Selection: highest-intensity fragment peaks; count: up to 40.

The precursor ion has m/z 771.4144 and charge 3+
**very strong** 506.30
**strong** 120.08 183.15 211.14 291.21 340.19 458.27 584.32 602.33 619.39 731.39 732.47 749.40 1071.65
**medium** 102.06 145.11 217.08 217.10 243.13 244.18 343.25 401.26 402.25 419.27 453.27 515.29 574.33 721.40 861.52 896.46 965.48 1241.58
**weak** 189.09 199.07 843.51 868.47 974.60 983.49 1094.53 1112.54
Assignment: [iTRAQ4plex]-VVDGSFFSEEPLELLSQK[iTRAQ4plex]
Probability: 99%
Formula: C100[13C]6H166N22[15N]2O33
Matched intensity: 99%
Bonds covered: 17 of 17
Taxon: Mus musculus
Observed mass: 2311.221 Da
Order taken from the database: none
Fragment assignments: 102.06: imm(E); 120.08: imm(F); 145.11: cleaved tag; 183.15: internal-PL-CO; 189.09: internal-SE-CO; 199.07: internal-SE-H2O; 211.14: internal-PL; 217.08: internal-SE; 243.13: internal-LE; 244.18: b1; 291.21: y1; 340.19: internal-EPL; 343.25: b2; 401.26: y2-H2O; 402.25: y2-NH3; 419.27: y2; 453.27: internal-PLEL; 458.27: b3; 506.30: y3; 515.29: b4; 574.33: a5; 584.32: b5-H2O; 602.33: b5; 619.39: y4; 721.40: a6; 731.39: b6-H2O; 732.47: y5; 749.40: b6; 843.51: y6-H2O; 861.52: y6; 868.47: a7; 896.46: b7; 965.48: b8-H2O; 974.60: y7; 983.49: b8; 1071.65: y8; 1094.53: b9-H2O; 1112.54: b9; 1241.58: b10

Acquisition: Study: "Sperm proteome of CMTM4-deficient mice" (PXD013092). Species sampled: Mus musculus. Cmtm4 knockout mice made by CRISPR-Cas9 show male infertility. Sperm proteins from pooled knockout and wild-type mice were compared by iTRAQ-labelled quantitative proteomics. Sample conditions: material: sperm; itraq mix: Cmtm4 knockout and wild type. Digested with trypsin. Acquisition was done on Q Exactive.